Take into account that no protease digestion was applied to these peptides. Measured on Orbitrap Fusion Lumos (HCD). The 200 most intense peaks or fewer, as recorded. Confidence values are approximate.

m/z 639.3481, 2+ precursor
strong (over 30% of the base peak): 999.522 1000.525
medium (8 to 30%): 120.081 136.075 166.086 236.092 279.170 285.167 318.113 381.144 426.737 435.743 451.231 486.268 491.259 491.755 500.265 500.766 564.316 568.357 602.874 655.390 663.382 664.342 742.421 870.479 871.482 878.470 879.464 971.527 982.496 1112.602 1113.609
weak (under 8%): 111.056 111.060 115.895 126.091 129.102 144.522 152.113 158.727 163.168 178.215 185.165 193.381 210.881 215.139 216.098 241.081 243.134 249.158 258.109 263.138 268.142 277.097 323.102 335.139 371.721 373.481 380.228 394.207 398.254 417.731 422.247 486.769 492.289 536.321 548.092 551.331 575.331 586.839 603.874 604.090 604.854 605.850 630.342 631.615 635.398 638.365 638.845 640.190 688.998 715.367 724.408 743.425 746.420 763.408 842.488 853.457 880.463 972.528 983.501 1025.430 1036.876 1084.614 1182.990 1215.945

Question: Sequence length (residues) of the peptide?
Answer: 11 amino acid residues.

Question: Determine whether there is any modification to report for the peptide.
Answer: No.

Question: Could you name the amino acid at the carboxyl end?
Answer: It is phenylalanine (F).

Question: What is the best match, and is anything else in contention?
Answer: QRIGLSSQELF
Estimated confidence: firm, 99%
Other possibilities: -

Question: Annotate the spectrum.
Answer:
999.52	b9
1000.53	b9 isotope
166.09	y1
500.27	b9 2+
870.48	b8
971.53	a9
742.42	b7
491.26	b9-H2O 2+
279.17	y2
568.36	b5
982.50	b9-NH3
120.08	immonium F
1112.60	b10
426.74	b8-H2O 2+
655.39	b6
435.74	b8 2+
1113.61	b10 isotope
871.48	b8 isotope
500.77	b9 2+ isotope
285.17	b2
853.46	b8-NH3
724.41	b7-H2O
215.14	internal EL-CO
972.53	a9 isotope
630.34	parent-H2O 2+
243.13	internal EL
983.50	b9-NH3 isotope
743.43	b7 isotope
1084.61	a10
842.49	a8
551.33	b5-NH3
268.14	b2-NH3
216.10	internal SQ
398.25	b3
258.11	internal QE